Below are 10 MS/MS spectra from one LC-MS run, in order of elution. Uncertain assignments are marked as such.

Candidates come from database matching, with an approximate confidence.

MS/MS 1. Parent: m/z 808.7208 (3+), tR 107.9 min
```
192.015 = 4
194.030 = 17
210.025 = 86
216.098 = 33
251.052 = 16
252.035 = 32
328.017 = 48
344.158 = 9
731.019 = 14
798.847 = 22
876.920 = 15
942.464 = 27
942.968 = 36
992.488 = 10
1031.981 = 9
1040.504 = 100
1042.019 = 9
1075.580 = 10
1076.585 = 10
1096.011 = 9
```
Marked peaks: 876.920 [y16++] | 1040.504 [y19++ +PVM] | 216.098 [b2+ +TN] | 344.158 [b3+ +Q] | 1031.981 [y19-NH3++] | 1096.011 [y20-NH3++]
Proposed peptide: TNQPVMDQAFDNASC[Carbamidomethyl]VAGNKKK isolated at M+1 - 60%
Observed mass: 2423.141 Da (M+1 peak)

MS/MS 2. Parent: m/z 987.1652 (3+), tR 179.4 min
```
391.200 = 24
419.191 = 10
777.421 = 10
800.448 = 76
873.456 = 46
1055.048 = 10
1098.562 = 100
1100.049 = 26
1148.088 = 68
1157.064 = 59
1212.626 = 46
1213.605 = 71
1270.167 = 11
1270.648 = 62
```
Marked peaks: 800.448 [y8+] | 1157.064 [y22++] | 1213.605 [y23++ +I] | 419.191 [b4+] | 391.200 [a4+]
Proposed peptide: TPGYLIDGEYFSASDLATKQPATAEALK isolated at M+2 - 55%
Observed mass: 2958.474 Da (M+2 peak)

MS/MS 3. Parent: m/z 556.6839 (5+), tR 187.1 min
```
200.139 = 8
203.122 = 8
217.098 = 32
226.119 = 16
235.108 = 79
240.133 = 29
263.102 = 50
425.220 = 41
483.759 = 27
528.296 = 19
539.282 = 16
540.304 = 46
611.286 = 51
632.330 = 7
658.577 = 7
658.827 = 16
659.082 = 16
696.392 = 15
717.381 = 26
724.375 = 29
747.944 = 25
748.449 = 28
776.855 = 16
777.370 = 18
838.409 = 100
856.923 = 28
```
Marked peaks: 425.220 [y3+ +FMK] | 611.286 [y5+ +AD] | 724.375 [y6+ +L] | 838.409 [y7+ +N] | 483.759 [y8++ +K] | 540.304 [y9++ +I] | 856.923 [y15++] | 263.102 [b2+ +FD] | 235.108 [a2+]
Proposed peptide: FDFDKSVVKPNSYGDIKNLADFMK isolated at M+1 - 90%
Mods: none | Formula: C127H192N30O38S | Calculated monoisotopic mass: 2777.3735 Da | Share of listed intensity explained: 60% | Observed mass: 2778.383 Da (M+1 peak)

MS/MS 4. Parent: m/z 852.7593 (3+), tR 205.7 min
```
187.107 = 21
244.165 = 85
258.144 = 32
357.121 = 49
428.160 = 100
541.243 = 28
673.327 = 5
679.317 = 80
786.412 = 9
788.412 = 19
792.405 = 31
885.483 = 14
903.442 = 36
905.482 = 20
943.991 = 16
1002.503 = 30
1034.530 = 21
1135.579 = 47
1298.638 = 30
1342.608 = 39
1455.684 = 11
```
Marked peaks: 244.165 [y2+ +PK] | 788.412 [y8+] | 903.442 [y9+ +D] | 1002.503 [y10+ +V] | 943.991 [y18++] | 357.121 [b3+ +C[Carbamidomethyl]VN[Ammonia-loss]] | 428.160 [b4+ +A] | 541.243 [b5+ +L] | 1342.608 [b12+] | 1455.684 [b13+ +I] | 673.327 [internal PFQKGD]
Proposed peptide: C[Carbamidomethyl]VN[Ammonia-loss]ALEPFQKGDIVVDGTSIADPK - 40%
Observed mass: 2555.256 Da

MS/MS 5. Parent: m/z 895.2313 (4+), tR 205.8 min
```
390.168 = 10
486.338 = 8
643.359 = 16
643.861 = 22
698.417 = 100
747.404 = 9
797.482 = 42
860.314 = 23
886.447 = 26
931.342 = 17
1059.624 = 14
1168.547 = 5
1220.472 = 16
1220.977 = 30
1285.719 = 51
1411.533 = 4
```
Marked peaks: 486.338 [y4+] | 698.417 [y6+ +PD] | 797.482 [y7+ +V] | 1059.624 [y9+ +YV] | 1285.719 [y11+ +PE] | 643.359 [y11++] | 390.168 [internal PEY] | 643.861 [y11++ M+1]
Proposed peptide: QVIELVQSLNPRPGSQIESSEPEYVVPDVIVR isolated at M+1 - 55%
Observed mass: 3576.896 Da (M+1 peak)

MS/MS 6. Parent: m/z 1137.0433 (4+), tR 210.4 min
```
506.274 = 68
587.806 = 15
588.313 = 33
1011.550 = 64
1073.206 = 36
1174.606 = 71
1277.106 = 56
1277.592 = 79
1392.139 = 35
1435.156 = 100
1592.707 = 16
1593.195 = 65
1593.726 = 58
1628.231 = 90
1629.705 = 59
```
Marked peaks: 1277.106 [y20++] | 1435.156 [y23++ +SND] | 1592.707 [y26++ +SDL] | 1628.231 [y27++ +A] | 1011.550 [b9+] | 506.274 [b9++] | 1174.606 [b10+ +Y] | 587.806 [b10++] | 588.313 [b10++ M+1] | 1593.195 [y26++ M+1]
Proposed peptide: LAIKEDVNQYIASDLSNDGQEQYWDDEGHLLRELHWNK isolated at M+3 - 50%; LAIKEDVNQYIASDLSNDGQEQYWDDEGHLLRELHWN[Deamidated]K isolated at M+2 - 5%
The extra dalton could be deamidation or an isotope peak.
Observed mass: 4544.144 Da (M+3 peak)

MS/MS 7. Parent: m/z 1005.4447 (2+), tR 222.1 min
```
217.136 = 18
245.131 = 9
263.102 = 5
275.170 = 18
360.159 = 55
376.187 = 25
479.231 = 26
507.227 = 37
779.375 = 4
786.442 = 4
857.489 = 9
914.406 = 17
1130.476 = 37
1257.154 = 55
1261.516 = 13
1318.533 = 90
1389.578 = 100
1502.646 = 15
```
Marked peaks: 914.406 [y8+] | 1130.476 [y10+ +TD] | 1261.516 [y11+ +M] | 1318.533 [y12+ +G] | 1389.578 [y13+ +A] | 1502.646 [y14+ +I] | 245.131 [b2+ +MI] | 360.159 [b3+ +D] | 507.227 [b4+ +F] | 217.136 [a2+] | 479.231 [a4+] | 263.102 [internal DF] | 376.187 [internal IDF]
Proposed peptide: MIDFIAGMTDSYASEMAR isolated at M+1 - 90%
Mods: none | Formula: C85H133N21O29S3 | Calculated monoisotopic mass: 2007.8740 Da | Share of listed intensity explained: 83% | Observed mass: 2008.875 Da (M+1 peak)

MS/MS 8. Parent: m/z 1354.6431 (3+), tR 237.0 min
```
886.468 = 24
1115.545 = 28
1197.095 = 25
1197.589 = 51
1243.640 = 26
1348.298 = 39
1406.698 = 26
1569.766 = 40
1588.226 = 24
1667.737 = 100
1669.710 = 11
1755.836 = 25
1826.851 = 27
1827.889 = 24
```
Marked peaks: 886.468 [y7+] | 1115.545 [y9+ +ND] | 1243.640 [y10+ +K] | 1406.698 [y11+ +Y] | 1569.766 [y12+ +Y] | 1755.836 [y13+ +W] | 1826.851 [y14+ +A] | 1197.095 [y19++] | 1667.737 [b14+] | 1348.298 [prec-NH3+++] | 1197.589 [y19++ M+1]
Proposed peptide: VREMIEEMASAYQEPEQVIAWYYKNDQQLNEVR isolated at M+2 - 60%; VREMIEEMASAYQEPEQ[Deamidated]VIAWYYKNDQQLNEVR isolated at M+1 - 25%
The extra dalton could be deamidation or an isotope peak.
Observed mass: 4060.907 Da (M+2 peak)

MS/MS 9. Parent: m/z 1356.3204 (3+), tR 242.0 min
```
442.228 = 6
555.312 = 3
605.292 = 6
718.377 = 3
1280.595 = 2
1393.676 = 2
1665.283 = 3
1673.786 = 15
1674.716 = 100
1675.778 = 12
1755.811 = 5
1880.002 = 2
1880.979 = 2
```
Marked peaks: 1280.595 [y11+] | 1393.676 [y12+ +I] | 1673.786 [y30++] | 555.312 [b6+] | 718.377 [b7+ +Y] | 1665.283 [y30-NH3++]
Proposed peptide: IGIEAAYPPFAFKQPDGSIAGFDYDIGNALC[Carbamidomethyl]EEMKTK isolated at M+3 - 60%
Observed mass: 4065.939 Da (M+3 peak)

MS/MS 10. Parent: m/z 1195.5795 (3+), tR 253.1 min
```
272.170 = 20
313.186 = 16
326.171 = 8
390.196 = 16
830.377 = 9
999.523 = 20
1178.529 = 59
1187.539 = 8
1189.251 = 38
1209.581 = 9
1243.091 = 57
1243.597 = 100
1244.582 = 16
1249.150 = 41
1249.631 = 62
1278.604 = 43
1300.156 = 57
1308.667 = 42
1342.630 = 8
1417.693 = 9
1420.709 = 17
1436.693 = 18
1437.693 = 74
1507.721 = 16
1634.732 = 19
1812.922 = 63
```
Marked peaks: 390.196 [y4+] | 1308.667 [y13+] | 1812.922 [y18+] | 1249.150 [y25++] | 1420.709 [y28++ +NQT] | 313.186 [b3+ +QAI] | 1189.251 [prec-H2O+++]
Proposed peptide: QAIDSDNNQTGQMLAALTGFAQGTFASKVEVAGDK isolated at M+1 - 25%; QAIDSDNNQTGQMLAALTGFAQ[Deamidated]GTFASKVEVAGDK - 10%; QAIDSDN[Deamidated]NQTGQMLAALTGFAQGTFASKVEVAGDK - 10%; QAIDSDNNQTGQ[Deamidated]MLAALTGFAQGTFASKVEVAGDK - 10%
The extra dalton could be deamidation or an isotope peak.
Observed mass: 3583.717 Da (M+1 peak)

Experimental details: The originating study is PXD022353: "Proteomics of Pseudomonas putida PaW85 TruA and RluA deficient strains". Source organism: Pseudomonas putida KT2440. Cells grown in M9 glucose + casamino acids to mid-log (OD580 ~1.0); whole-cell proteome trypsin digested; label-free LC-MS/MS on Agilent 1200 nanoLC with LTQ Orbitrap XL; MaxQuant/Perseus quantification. Recorded for this sample: strain: PaW85 (KT2440 isogenic); material: whole cells; genotype: truA deletion; medium: M9 glucose + casamino acids; time: mid-log phase. The protein sample was treated with trypsin for digestion. Source instrument: LTQ Orbitrap XL.